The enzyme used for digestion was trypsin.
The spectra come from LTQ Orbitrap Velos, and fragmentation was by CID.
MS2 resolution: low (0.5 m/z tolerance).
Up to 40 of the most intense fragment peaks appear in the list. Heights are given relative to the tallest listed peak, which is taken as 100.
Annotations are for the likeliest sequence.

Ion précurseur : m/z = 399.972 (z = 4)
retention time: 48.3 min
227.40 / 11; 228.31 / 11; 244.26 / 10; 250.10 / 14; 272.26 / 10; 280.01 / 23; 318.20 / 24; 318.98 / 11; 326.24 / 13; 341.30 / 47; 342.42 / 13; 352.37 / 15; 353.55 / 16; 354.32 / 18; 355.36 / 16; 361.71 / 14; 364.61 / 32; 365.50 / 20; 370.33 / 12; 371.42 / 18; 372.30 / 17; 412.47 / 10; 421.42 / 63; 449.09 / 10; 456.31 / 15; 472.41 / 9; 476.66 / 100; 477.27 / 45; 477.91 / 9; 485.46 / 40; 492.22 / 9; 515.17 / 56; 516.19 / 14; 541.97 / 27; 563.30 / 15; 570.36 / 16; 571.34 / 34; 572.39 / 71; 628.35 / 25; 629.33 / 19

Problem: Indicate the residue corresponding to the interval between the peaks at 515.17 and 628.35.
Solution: The observed gap, 113.18, agrees with the residue mass of leucine or isoleucine (L/I), 113.08.

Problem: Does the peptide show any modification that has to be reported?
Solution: No, there is none to report.

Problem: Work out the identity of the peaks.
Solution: 572.39 b9++, 421.42 y7++, 515.17 b4, 341.30 y3, 485.46 y8++, 364.61 y6++, 541.97 y9++, 628.35 b5, 516.19 b4 isotope, 244.26 y2

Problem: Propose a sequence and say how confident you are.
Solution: DHVYLQLHHLPPK
Match confidence: high

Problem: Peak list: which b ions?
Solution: b4, b5 and b9.

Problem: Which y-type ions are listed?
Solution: y2, y3, y6, y7, y8 and y9.